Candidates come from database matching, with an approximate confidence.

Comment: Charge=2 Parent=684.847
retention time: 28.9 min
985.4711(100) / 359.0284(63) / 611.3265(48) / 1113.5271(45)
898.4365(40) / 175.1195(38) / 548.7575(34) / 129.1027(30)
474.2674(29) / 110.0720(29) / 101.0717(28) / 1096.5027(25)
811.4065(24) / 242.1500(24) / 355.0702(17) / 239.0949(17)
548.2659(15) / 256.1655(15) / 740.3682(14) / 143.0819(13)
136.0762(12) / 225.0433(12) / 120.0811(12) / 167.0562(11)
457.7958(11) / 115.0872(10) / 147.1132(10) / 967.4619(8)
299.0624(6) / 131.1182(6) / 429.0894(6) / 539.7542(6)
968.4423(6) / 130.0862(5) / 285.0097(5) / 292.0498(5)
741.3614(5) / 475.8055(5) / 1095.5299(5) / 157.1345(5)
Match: AAIQSSAEHGIER (very high, 99%)
Chemical formula: C56H93N19O21
Intensity explained: 68%
Species: Arabidopsis thaliana
Order not shown by the fragments: G10-E12
Fragment annotation: 101.0717 is immonium Q; 110.0720 is immonium H; 115.0872 is a2; 143.0819 is b2; 175.1195 is y1; 242.1500 is internal IQ; 256.1655 is b3; 474.2674 is y4; 548.2659 is y10-H2O^2+; 548.7575 is y10-NH3^2+; 611.3265 is y5; 740.3682 is y6; 811.4065 is y7; 898.4365 is y8; 967.4619 is y9-H2O; 968.4423 is y9-NH3; 985.4711 is y9; 1096.5027 is y10-NH3; 1113.5271 is y10

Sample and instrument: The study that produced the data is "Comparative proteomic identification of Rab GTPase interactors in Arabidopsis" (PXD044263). Organism(s): Arabidopsis thaliana. Conditions of this sample: strain: Col-0; material: roots; treatment: naphthyl acetic acid; dose: 5 µM; time: 3 days after treatment (17 days growth); medium: 0.3x Murashige and Skoog, 1% sucrose, liquid; extract: anti-GFP co-immunoprecipitation of crosslinked microsomes. Peptides were generated by digestion with trypsin. Data were collected on Q Exactive.